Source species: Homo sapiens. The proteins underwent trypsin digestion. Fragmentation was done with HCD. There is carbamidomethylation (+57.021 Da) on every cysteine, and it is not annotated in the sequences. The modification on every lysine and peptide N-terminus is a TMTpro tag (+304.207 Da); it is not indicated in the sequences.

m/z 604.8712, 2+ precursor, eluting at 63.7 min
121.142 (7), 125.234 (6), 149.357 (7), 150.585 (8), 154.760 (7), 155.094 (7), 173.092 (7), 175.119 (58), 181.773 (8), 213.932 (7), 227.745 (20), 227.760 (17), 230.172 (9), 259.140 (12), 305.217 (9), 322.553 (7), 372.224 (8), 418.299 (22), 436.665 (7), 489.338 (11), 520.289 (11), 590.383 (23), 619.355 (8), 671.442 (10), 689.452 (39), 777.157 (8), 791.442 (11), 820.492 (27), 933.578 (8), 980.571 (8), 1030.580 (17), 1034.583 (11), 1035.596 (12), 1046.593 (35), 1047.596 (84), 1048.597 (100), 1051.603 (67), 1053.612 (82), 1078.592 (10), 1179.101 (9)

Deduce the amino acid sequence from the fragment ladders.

Precursor (2+) at m/z 604.8712: neutral mass 1207.728 Da.

y ions, from the C-terminus, starting at water plus a proton (19.018):
y1 175.119: +156.101 = R
y? 520.289: +345.170 = a gap, not read here
y? 619.355: +99.066 = V
y? 791.442: +172.087 = maybe A + T; order not shown
MH+ minus the last y ion: 417.29 = L/I with the terminal +304.21

b ladder as read from the N-terminus, with a proton (1.007) as the base:
b1 418.299: +417.292 = L/I with the terminal +304.21
b2 489.338: +71.039 = A
b3 590.383: +101.045 = T
b4 689.452: +99.069 = V
b5 820.492: +131.040 = M
b6 933.578: +113.086 = L/I
Last b ion to whole peptide (MH+, less water): 257.15 = maybe R + T; order not shown

Between the cleavages of b 933.578 and y 175.119, by the precursor mass: 101.05 = T

The match is the peptide LATVMLTR. Its calculated mass is 1207.728 Da. The ladders do not distinguish L from I.

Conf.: 99%
Fragment ions: {"y1": 175.119, "y2-NH3": 259.140, "tag ion": 305.217, "y3-NH3": 372.224, "b1": 418.299, "b2": 489.338, "y4": 520.289, "b3": 590.383, "y5": 619.355, "b4-H2O": 671.442, "b4": 689.452, "y7": 791.442, "b5": 820.492, "b6": 933.578}